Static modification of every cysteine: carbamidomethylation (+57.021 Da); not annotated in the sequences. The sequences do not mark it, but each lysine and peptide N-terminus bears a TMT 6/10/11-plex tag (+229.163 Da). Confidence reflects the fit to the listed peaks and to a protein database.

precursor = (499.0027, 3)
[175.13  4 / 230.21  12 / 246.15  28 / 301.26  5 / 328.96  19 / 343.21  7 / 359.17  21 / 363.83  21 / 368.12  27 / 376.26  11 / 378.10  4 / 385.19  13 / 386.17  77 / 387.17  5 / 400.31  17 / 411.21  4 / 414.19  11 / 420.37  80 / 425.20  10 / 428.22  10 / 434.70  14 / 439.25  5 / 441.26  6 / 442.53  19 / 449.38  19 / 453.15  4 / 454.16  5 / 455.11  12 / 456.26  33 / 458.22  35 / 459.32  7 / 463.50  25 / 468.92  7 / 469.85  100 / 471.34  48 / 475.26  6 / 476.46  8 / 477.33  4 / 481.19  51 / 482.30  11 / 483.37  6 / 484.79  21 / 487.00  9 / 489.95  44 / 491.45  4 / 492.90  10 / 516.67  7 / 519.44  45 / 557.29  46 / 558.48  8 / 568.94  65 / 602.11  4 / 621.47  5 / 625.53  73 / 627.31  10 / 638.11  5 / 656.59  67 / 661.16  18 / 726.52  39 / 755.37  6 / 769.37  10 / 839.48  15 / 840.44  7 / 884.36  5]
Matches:
#1 LLGNVIVVVLAR | highly likely, 90%
#2 LLGNVLVVVLAR | less likely, 10%
These differ only by I and L, which have the same mass.
Mods: only the fixed ones
Formula: C67[13C]4H128N17[15N]O16
Mass error: +0.2 ppm
Bonds covered: 10 of 11
Neutral mass: 1493.986 Da
Marked peaks (best match): 175.13: y1, 246.15: y2, 328.96: y6 2+, 343.21: b1, 359.17: y3, 363.83: b5 2+, 385.19: y7 2+, 411.21: b6-H2O 2+, 420.37: b6 2+, 428.22: a2, 434.70: y8 2+, 441.26: y4-NH3, 456.26: b2, 458.22: y4, 459.32: y4 isotope, 469.85: b7 2+, 492.90: prec-H2O 3+, 519.44: b8 2+, 557.29: y5, 558.48: y5 isotope, 568.94: b9 2+, 625.53: b10 2+, 627.31: b4, 661.16: b11 2+, 726.52: b5, 769.37: y7, 839.48: b6, 840.44: b6 isotope

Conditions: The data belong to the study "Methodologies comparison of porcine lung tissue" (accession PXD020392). Organism: Sus scrofa domesticus. Recorded for this sample: material: lung tissue; tmt mix: control and hydrogen sulfide inhalation lung samples; fraction: fraction 4. Digestion protease: trypsin. The instrument in this experiment was Orbitrap Fusion Lumos; ions were fragmented by CID. Fragment tolerance: 0.5 m/z.